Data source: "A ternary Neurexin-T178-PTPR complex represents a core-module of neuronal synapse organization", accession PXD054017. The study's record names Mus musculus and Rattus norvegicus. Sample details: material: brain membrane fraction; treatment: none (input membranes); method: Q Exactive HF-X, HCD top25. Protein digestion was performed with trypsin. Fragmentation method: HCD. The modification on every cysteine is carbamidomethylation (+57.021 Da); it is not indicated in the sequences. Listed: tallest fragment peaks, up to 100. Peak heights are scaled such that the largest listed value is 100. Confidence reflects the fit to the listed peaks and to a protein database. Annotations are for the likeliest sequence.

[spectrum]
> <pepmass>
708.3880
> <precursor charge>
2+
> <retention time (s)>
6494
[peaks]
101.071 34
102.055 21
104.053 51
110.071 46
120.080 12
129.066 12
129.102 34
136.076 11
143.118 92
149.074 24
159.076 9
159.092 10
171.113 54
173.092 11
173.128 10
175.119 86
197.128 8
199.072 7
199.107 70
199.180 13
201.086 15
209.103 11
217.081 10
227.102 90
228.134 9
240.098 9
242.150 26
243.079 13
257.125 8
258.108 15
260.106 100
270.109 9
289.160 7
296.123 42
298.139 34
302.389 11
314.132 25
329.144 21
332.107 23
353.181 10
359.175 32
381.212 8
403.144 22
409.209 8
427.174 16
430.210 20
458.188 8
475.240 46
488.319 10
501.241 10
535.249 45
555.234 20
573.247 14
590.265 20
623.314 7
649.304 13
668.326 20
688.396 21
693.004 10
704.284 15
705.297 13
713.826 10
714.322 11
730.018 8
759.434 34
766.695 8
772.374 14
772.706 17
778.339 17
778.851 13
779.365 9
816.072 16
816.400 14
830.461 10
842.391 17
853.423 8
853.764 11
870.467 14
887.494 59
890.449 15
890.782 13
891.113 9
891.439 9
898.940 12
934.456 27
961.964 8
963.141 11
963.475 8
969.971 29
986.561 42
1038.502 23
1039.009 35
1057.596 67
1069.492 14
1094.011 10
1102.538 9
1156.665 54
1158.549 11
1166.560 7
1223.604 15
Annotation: 101.07 immonium Q | 102.06 immonium E | 104.05 immonium M | 175.12 y1 | 243.08 b2-NH3 | 260.11 b2 | 359.18 b3 | 430.21 b4 | 488.32 y4 | 688.40 y6 | 759.43 y7 | 870.47 y8-NH3 | 887.49 y8 | 986.56 y9 | 1057.60 y10 | 1156.67 y11
Likeliest peptide: MQVAVQAAESLLR (almost certain)
Mods: none; Molecular formula: C60H106N18O19S; Precursor error: +0.9 ppm; Explained intensity: 30%; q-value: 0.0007; Protein: Spectrin beta chain (Sptbn4, Q8VIE5); Residues: 1251-1263; Measured neutral mass: 1414.761 Da